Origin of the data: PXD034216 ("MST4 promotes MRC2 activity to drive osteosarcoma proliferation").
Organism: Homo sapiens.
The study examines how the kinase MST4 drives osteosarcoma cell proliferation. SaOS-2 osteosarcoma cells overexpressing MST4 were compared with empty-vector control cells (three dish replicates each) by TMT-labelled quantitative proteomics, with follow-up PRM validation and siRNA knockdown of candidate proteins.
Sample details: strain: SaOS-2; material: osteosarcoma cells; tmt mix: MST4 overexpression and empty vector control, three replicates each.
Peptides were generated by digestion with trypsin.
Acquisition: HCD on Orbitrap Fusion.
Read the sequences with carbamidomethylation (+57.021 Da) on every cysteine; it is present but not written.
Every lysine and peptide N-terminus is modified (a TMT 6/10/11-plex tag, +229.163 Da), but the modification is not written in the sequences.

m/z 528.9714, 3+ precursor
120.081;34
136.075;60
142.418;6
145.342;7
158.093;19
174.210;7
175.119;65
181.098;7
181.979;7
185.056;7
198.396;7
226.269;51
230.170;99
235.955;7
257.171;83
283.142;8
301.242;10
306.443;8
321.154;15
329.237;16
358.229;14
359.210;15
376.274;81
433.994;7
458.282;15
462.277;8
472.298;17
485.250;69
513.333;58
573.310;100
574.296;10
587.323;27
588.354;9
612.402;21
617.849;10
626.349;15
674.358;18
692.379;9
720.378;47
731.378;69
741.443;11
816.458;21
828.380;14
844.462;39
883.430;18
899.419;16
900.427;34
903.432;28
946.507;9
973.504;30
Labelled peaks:
y1 +K	376.274
y2 +H	513.333
y2^2+	257.171
y3 +V	612.402
y4 +E	741.443
b1 +E	359.210
b2 +L	472.298
b3 +D	587.323
b4 +S	674.358
b5 +G	731.378
b6 +L	844.462
b7 +E	973.504
intact tag	230.170
Rank 1: ELDSGLEVHK
Estimated confidence: high
Other candidates: -
Elemental formula: C64[13C]8H119N15[15N]2O22
Calculated mass: 1583.8925 Da
Precursor error: -0.1 ppm
Intensity explained: 42%
Bonds covered: 9 of 9
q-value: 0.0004
From protein: BTB/POZ domain-containing protein KCTD3 (KCTD3, Q9Y597)
Organism: Homo sapiens
Order taken from the database: none